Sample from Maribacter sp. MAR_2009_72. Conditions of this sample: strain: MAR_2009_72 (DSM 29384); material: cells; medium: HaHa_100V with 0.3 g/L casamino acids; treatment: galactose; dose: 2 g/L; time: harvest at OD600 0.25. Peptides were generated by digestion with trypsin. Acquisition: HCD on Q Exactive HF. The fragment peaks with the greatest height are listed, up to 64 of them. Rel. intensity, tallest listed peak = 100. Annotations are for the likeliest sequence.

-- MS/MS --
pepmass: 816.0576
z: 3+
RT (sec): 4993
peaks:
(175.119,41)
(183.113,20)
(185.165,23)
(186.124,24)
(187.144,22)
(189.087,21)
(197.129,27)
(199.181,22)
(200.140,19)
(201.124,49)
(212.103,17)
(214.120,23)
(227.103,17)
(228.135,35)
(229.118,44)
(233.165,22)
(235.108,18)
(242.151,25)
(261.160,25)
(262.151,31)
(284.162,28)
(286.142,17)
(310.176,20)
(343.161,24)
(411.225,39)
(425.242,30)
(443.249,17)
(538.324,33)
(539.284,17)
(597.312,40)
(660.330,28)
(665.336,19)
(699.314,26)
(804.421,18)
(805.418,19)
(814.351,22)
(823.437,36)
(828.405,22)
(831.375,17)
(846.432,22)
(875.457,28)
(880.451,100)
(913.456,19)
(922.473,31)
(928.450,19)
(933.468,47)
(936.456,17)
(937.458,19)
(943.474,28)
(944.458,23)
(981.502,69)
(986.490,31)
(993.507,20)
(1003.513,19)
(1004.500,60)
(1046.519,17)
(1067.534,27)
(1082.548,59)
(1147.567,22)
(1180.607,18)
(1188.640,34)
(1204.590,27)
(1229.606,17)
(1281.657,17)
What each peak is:
mz,ion
310.176,y2
411.225,y3
539.284,y4
823.437,y7
880.451,y8
981.502,y9
1082.548,y10
1229.606,y11
189.087,b2
831.375,b7
944.458,b8
805.418,y7-H2O
284.162,b3-H2O
699.314,b6-H2O
814.351,b7-NH3
343.161,IND internal
Likeliest peptide: STINDWNIDASFTTGGNLQTYK
Estimated probability: 99%
Lower-ranked matches: nothing close
Modified residues: none
Molecular formula: C107H160N28O38
Precursor mass error: +2.5 ppm
Backbone bonds with an ion: 11 of 21
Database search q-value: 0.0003
Neutral mass: 2445.151 Da